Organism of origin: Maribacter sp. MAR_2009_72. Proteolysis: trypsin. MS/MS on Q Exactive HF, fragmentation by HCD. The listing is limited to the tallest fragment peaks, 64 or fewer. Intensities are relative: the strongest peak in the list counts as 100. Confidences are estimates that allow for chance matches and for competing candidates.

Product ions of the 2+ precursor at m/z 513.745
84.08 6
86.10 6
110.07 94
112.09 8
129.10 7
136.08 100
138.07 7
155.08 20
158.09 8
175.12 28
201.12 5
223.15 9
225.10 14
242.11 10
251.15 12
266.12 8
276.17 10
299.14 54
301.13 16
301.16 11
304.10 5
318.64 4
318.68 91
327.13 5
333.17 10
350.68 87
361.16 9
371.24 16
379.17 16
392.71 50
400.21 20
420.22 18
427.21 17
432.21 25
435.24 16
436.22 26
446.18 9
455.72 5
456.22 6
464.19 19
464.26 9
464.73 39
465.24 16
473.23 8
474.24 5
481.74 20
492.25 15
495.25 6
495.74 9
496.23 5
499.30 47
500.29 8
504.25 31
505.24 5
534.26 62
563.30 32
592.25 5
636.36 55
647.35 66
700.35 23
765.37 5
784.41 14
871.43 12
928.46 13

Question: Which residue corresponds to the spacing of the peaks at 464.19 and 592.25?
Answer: Taking the difference yields 128.06, in agreement with glutamine (Q), residue mass 128.06.

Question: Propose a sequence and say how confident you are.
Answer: YYHQLM(ox)R
Reliability: 0.98

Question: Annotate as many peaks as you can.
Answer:
L/I immonium 86.10
H immonium 110.07
R-NH3 immonium 112.09
Y immonium 136.08
y1-NH3 158.09
y1 175.12
a2 299.14
y5-CH4SO^2 318.68
b2 327.13
y5^2 350.68
y3-CH4SO 371.24
y6-CH4SO^2 400.21
y6^2 432.21
y3 435.24
b3-H2O 446.18
b3 464.19
precursor-CH4SO^2 481.74
y4-CH4SO 499.30
y4 563.30
b4 592.25
y5-CH4SO 636.36
y5 700.35

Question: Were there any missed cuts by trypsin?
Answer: No site was missed.